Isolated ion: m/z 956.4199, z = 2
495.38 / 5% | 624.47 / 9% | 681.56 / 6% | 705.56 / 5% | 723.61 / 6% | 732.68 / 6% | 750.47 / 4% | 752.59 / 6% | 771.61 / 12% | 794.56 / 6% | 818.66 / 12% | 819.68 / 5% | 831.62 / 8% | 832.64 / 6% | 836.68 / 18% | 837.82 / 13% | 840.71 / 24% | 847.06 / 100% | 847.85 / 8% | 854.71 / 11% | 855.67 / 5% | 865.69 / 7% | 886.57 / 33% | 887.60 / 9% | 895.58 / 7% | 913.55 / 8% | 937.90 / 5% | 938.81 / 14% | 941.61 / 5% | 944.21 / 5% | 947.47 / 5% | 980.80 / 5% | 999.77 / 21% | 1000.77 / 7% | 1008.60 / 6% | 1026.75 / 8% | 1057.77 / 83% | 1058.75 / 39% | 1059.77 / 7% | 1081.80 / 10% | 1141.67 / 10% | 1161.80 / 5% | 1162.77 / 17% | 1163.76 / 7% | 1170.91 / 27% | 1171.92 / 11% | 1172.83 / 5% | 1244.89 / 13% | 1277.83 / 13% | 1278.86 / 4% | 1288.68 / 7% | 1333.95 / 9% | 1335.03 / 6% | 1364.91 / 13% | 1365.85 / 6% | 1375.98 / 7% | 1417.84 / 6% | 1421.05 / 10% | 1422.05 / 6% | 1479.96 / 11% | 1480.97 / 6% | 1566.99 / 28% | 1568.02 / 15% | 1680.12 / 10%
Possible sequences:
1. TMISDSDYLDFENFSK (0.99)
Chemical formula: C84H122N18O31S | Monoisotopic mass: 1910.8244 Da | Precursor mass error: +0.4 ppm | Intensity explained: 39% | Backbone bonds with an ion: 11 of 15 | Species: Selaginella moellendorffii | Observed mass: 1910.825 Da | Stretches of unproven order: T1-M2, N13-K16
Fragment assignments:
y7: 886.57
y13: 1566.99
y14^2: 840.71
y8: 999.77
y9: 1162.77
y13+i: 1568.02
y11: 1364.91
y10: 1277.83
y6: 771.61
y12: 1479.96
y14: 1680.12
b10: 1141.67
y5: 624.47
y7+i: 887.60
b9: 1026.75
b8: 913.55
b8-H2O: 895.58
y8+i: 1000.77
y9+i: 1163.76
b11: 1288.68
b9-H2O: 1008.60
y11+i: 1365.85
b7-H2O: 732.68
b12: 1417.84
y12+i: 1480.97
y4: 495.38
b7: 750.47
y10+i: 1278.86

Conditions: The biological material was derived from Selaginella moellendorffii. Recorded for this sample: run type: fraction series; material: green tissue; extract: native protein extract, size exclusion chromatography; fraction: SEC fraction 06. Enzyme: trypsin. Mass spectrometer used: Orbitrap Fusion Lumos. The fragment scans are low resolution (about ±0.5 m/z).